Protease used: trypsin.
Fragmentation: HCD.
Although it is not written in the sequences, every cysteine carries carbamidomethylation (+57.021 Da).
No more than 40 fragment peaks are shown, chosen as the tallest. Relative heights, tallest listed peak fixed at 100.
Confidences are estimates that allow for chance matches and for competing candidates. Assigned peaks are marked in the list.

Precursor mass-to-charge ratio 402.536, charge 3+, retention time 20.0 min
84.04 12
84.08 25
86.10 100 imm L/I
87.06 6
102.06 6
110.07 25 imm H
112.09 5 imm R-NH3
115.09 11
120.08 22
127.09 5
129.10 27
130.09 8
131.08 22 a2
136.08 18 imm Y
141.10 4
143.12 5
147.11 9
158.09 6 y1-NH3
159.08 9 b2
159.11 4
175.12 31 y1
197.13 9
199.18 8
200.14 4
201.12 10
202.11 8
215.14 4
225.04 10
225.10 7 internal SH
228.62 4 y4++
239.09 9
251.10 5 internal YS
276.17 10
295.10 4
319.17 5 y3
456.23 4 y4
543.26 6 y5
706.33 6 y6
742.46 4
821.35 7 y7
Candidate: SALIDYSHSGR (99%)
Intensity explained: 54% | Bond coverage: 7 of 10 | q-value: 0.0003